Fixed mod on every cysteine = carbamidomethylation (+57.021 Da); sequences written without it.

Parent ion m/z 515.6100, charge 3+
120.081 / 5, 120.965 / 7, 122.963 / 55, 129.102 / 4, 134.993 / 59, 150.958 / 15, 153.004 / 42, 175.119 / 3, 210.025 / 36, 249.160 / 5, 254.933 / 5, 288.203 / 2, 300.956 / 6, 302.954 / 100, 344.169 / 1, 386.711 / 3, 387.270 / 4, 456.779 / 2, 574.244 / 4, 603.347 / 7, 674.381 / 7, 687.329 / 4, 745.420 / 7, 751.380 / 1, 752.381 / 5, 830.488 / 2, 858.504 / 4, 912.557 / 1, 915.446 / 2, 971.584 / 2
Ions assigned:
175.119 y1
288.203 y2
387.270 y3
603.347 y5
674.381 y6
745.420 y7
858.504 y8
971.584 y9
574.244 b4
687.329 b5
344.169 b5++
Ranking:
#1 YCIHLIAASEVIR, fairly confident, 90%
Mods: only the fixed ones
Formula: C69H113N19O19S
Error: -6.4 ppm
Matched intensity: 11%
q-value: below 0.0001
Protein match: RuvB-like 2 (ruvb-2, Q9GZH2)
Position in protein: 397-409
Order not shown by the fragments: Y1-H4, S9-E10

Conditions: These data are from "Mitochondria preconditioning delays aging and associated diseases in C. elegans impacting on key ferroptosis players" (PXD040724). The material is from Caenorhabditis elegans. The study asks whether mild iron depletion, through frataxin silencing or the iron chelator bipyridine, protects C. elegans against hypoxia-, age- and proteotoxicity-induced neuromuscular decline, possibly by counteracting ferroptosis. Proteomics of worm lysates was used to examine the mechanism. enzyme=trypsin. The instrument was Q Exactive.